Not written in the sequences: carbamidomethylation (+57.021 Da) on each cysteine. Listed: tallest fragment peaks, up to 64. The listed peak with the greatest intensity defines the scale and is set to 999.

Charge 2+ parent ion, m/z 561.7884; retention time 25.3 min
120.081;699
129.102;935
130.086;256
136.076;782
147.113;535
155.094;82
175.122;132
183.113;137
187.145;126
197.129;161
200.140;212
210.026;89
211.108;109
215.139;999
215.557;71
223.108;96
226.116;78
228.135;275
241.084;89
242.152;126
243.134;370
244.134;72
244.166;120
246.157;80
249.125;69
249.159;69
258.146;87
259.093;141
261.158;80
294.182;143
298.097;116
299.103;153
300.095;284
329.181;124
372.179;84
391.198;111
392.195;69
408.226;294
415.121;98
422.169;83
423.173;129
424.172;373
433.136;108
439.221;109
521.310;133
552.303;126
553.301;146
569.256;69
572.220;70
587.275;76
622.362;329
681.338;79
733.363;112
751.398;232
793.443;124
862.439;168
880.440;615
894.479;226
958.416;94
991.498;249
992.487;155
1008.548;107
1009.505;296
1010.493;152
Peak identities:
147.113  y1
294.182  y2
408.226  y3
521.310  y4
261.158  y4²⁺
622.362  y5
751.398  y6
880.440  y7
243.134  b2
372.179  b3
129.102  y1-H2O
130.086  y1-NH3
391.198  y3-NH3
862.439  y7-H2O
215.139  a2
120.081  F immonium
Proposed sequence: LEEETLNFK
How sure: 0.99
Could also be: none close
Modifications: none
Elemental formula: C50H79N11O18
Precursor mass error: +1.6 ppm
Measured neutral mass: 1121.562 Da
Likely interfering peptide: INTLQIYEK (2+), giving b2 228.135, b3 329.181, y3 439.221, y4 552.303, y6 793.443

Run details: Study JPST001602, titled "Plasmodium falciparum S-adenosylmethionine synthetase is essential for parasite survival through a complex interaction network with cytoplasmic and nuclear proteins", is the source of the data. Conditions of this sample: organism: Plasmodium falciparum; strain: NF54; extract: streptavidin pull-down of biotinylated proteins; method: nanoLC-MS/MS Orbitrap Exploris 480 DDA positive mode. Protein cleavage by trypsin. MS/MS fragmentation: HCD.